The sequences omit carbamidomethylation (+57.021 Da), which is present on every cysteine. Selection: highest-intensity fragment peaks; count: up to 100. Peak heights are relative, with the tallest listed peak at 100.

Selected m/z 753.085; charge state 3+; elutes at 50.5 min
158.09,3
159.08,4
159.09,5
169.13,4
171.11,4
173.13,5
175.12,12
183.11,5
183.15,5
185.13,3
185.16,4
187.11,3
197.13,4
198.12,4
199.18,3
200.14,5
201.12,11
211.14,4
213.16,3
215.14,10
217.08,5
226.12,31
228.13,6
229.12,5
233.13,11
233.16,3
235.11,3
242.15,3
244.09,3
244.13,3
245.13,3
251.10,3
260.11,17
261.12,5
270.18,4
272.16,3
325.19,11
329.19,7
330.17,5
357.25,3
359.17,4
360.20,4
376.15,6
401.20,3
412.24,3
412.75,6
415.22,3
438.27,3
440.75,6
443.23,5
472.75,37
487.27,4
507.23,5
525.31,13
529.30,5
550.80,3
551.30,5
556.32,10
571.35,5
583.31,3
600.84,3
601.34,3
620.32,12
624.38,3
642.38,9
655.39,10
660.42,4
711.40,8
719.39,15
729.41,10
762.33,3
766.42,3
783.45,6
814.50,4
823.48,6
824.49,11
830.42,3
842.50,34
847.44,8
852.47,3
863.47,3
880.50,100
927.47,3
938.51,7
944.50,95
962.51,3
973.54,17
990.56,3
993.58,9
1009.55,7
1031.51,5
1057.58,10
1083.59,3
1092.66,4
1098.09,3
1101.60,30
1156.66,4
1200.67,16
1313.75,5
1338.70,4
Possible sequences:
1) KLSELASIMQVLPQVLM(ox)NAR (99%)
Formula: C98H173N27O29S2
Monoisotopic mass: 2256.2334 Da
Matched intensity: 79%
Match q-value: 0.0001
Organism: Acetivibrio thermocellus
Fragment ions: y1-NH3 = 158.09, int(AS) = 159.08, int(LS-CO) = 173.13, y1 = 175.12, int(LS-H2O) = 183.11, int(LP-CO) = 183.15, int(LA) = 185.13, int(VL-CO) = 185.16, int(PQ-CO) = 198.12, int(QV-CO) = 200.14, int(LS) = 201.12, int(LP) = 211.14, int(VL) = 213.16, int(SE) = 217.08, int(PQ) = 226.12, int(QV) = 228.13, int(IM) = 245.13, int(MQ) = 260.11, int(LAS) = 272.16, int(PQV) = 325.19, int(LSE) = 330.17, int(MQV) = 359.17, y3 = 360.20, int(SELA) = 401.20, b8-H2O(2+) = 412.75, int(QVLP) = 438.27, y8-CH4SO(2+) = 440.75, y8(2+) = 472.75, b9(2+) = 487.27, y4 = 507.23, y9(2+) = 529.30, b10(2+) = 551.30, y5-CH4SO = 556.32, b5 = 571.35, b11(2+) = 600.84, b11(2+)+i = 601.34, y5 = 620.32, b6 = 642.38, y6-CH4SO = 655.39, b7-H2O = 711.40, y6 = 719.39, b7 = 729.41, y7-CH4SO = 783.45, a8 = 814.50, b8-H2O = 824.49, y7-NH3 = 830.42, b8 = 842.50, y7 = 847.44, y8-CH4SO = 880.50, y8-NH3 = 927.47, y8 = 944.50, b9 = 973.54, y9-CH4SO = 993.58, y9 = 1057.58, b10-H2O = 1083.59, y10-CH4SO = 1092.66, b10 = 1101.60, y10 = 1156.66, b11 = 1200.67, b12 = 1313.75
Further peaks fit a co-eluting peptide: GVLVGLTEIGEVHSYIIDENEIVPVPGR (4+), giving b3 = 270.18, y3 = 329.19, y5 = 525.31, y6 = 624.38

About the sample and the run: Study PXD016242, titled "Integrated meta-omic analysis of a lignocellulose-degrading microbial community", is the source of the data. Sample details: organism: SEM1b microbial consortium (Ruminiclostridium thermocellum, Coprothermobacter proteolyticus, Methanothermobacter thermautotrophicus and others); material: cells from culture; medium: spruce cellulose medium; time: 18 h. The peptides result from digestion with trypsin. Acquisition: HCD on Q Exactive.